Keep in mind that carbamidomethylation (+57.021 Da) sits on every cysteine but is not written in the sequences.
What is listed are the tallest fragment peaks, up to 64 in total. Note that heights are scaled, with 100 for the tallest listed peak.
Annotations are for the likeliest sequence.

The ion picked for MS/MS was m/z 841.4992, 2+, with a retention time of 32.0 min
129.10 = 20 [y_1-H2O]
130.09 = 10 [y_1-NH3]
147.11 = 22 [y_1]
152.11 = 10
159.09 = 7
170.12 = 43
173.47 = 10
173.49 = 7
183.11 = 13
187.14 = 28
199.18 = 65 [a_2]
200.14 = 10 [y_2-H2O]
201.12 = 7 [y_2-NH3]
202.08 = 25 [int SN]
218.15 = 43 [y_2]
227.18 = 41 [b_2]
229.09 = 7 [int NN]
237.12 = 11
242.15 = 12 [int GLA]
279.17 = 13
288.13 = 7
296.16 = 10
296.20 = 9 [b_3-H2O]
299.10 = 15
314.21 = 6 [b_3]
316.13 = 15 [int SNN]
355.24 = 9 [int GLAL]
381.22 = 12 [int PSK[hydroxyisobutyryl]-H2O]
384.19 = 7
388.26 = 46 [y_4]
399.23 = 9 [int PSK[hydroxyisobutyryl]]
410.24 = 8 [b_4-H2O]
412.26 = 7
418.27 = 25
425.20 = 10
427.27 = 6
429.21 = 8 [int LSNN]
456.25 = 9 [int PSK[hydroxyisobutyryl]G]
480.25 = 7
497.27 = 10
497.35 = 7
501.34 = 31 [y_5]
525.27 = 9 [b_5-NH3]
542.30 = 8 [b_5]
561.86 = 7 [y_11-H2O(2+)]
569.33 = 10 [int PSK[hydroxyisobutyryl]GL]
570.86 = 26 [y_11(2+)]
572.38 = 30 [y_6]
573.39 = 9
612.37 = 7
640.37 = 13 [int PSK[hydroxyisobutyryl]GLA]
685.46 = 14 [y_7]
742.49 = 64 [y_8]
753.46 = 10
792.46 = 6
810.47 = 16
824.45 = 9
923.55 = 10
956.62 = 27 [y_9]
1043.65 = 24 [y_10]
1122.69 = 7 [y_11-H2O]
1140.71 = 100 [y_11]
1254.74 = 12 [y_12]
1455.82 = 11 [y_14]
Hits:
- ILSNNPSK[hydroxyisobutyryl]GLALGIAK | 90%
Modifications: hydroxyisobutyrylation on K8
Molecular formula: C75H132N20O23
Monoisotopic mass: 1680.9774 Da
Matched intensity: 71%
Bonds covered: 13 of 15
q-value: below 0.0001

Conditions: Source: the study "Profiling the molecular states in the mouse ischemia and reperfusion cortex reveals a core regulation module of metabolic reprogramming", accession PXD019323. The analysed material came from Mus musculus. The study examines how lactate accumulating during the ischemia stage of ischemic stroke affects brain injury through protein lysine lactylation. Label-free proteome and lactylproteome profiling compared mouse ischemic cortex from sham mice, mice after 6 h ischemia, and mice after 1.5 h ischemia plus 24 h reperfusion, with three replicates per group. Peptides were produced with trypsin as the protease. Instrument: Q Exactive Plus (fragmentation by HCD).